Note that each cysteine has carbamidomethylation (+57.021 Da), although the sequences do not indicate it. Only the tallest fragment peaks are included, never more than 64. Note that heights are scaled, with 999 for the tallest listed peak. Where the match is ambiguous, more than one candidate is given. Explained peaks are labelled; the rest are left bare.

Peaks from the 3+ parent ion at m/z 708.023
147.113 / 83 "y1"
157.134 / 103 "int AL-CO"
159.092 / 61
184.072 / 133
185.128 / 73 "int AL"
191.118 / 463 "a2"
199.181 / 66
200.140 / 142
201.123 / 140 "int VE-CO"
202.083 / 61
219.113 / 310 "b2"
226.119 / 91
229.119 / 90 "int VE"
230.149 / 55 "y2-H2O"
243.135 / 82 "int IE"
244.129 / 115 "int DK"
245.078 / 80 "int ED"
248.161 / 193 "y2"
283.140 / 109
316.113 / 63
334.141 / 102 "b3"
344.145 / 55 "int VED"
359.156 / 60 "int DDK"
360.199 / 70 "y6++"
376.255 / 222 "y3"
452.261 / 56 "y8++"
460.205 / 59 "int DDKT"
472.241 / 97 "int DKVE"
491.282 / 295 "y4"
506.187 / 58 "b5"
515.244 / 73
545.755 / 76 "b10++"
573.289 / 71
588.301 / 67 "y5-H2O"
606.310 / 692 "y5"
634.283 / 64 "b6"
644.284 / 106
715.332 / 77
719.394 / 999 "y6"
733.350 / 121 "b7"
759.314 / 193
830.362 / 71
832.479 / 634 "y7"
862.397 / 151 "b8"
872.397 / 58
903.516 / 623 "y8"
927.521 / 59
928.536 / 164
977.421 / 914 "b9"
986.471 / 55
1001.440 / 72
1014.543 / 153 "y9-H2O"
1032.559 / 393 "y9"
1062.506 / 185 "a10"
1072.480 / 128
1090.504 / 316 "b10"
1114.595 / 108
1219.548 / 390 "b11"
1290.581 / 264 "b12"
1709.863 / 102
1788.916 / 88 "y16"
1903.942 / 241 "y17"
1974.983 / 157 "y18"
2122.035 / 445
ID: FADGDKVEDIEALIDDKTK, secure, 99%
Calculated monoisotopic mass: 2121.0477 Da; Matched intensity: 79%; Bonds covered: 17 of 18; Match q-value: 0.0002; Observed mass: 2121.047 Da; Residues whose order the peaks leave open: G4-D5

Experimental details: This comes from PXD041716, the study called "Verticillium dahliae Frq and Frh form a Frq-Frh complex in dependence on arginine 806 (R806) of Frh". Sample from Verticillium dahliae JR2. The sample: strain: JR2; material: mycelium; medium: simulated xylem medium; time: 2 days; extract: GFP pull-down eluate. Digestion: trypsin. Data were collected on Q Exactive HF. Note that fragments of known charge are reported as if singly charged.